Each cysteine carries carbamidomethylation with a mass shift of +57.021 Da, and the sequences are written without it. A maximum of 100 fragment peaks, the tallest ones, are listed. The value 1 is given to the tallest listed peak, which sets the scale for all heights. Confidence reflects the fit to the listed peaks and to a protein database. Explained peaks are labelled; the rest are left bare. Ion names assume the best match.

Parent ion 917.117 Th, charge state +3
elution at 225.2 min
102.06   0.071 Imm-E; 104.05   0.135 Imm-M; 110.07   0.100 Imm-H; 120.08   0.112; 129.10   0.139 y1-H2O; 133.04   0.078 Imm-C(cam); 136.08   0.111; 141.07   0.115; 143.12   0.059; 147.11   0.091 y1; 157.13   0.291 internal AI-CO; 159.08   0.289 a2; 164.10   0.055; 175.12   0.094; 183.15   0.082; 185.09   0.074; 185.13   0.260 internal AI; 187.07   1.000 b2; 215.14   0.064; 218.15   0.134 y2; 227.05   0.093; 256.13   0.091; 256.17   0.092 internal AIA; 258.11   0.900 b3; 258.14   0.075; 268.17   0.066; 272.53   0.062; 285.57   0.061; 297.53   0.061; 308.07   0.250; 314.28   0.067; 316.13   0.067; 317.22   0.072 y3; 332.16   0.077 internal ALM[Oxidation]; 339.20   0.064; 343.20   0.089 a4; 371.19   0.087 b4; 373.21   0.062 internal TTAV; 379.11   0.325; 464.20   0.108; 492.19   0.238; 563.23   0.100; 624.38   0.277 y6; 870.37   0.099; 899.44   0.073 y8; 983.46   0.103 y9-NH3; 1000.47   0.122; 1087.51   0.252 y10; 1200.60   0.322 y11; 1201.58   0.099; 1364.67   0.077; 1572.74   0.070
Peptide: GEAICMAIALM[Oxidation]TTAVISTCDHGIVAK
Estimated confidence: 45%
Other possibilities: GEAICM[Oxidation]AIALMTTAVISTCDHGIVAK (40%)
Positional isomers that this scan does not fully resolve.
Source protein: H/ACA ribonucleoprotein complex subunit DKC1 (DKC1, O60832)

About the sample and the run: Sample species: Homo sapiens. The sample: strain: primary human umbilical vein endothelial cells (HUVEC); material: cells; extract: nuclear protein fraction; treatment: untreated control; method: Q Exactive, data-dependent label-free. Protein cleavage by trypsin. Frag. method: HCD.